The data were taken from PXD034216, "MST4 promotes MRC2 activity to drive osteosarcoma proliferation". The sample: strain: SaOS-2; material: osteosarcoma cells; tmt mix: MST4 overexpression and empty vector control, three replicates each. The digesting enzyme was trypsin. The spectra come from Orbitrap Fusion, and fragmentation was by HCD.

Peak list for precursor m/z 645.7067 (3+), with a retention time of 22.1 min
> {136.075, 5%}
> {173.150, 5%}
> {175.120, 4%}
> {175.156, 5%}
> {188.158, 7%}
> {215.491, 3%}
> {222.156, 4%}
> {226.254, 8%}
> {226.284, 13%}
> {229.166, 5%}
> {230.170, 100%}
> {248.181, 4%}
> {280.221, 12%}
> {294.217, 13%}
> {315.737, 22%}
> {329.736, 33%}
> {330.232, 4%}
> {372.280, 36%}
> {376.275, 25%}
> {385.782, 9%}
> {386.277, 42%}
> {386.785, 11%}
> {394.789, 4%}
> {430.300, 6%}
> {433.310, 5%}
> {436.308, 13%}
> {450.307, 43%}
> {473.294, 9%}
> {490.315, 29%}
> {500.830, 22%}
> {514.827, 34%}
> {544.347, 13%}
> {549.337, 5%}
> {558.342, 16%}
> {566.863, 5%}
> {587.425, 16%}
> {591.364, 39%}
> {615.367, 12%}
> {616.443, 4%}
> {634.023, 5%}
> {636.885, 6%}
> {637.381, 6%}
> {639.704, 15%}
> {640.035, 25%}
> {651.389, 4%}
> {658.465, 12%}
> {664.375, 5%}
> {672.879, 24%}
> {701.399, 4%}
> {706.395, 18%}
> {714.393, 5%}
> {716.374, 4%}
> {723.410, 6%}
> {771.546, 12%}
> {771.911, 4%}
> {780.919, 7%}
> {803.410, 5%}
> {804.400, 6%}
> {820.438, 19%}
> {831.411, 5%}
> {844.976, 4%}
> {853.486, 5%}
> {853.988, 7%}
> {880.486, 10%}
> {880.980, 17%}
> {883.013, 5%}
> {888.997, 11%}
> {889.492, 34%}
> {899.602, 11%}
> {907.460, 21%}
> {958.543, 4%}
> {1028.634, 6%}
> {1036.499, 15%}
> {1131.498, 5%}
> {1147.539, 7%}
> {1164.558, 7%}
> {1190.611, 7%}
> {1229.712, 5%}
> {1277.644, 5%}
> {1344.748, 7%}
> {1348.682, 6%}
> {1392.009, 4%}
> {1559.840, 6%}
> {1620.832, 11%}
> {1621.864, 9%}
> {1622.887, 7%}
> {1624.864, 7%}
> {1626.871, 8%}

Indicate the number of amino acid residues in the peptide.
11 amino acid residues.

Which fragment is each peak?
376.28 (y1), 490.32 (y2), 591.36 (y3), 706.40 (y4), 820.44 (y5), 907.46 (y6), 1036.50 (y7), 1164.56 (y8), 1277.64 (y9), 1348.68 (y10), 587.43 (b1), 294.22 (b1(2+)), 658.47 (b2), 329.74 (b2(2+)), 771.55 (b3), 386.28 (b3(2+)), 899.60 (b4), 450.31 (b4(2+)), 1028.63 (b5), 514.83 (b5(2+)), 558.34 (b6(2+)), 1229.71 (b7), 615.37 (b7(2+)), 1344.75 (b8), 672.88 (b8(2+)), 723.41 (b9(2+)), 1559.84 (b10), 473.29 (y2-17), 803.41 (y5-17), 1147.54 (y8-17), 549.34 (b6-18(2+)), 664.38 (b8-17(2+)), 714.39 (b9-18(2+)), 771.91 (b10-17(2+)), 639.70 (precursor-18(3+)), 640.04 (precursor-17(3+)), 230.17 (tag ion)

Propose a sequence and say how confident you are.
1. (tmt)-K(tmt)AIQESNDTNK(tmt) [near certain, 99%]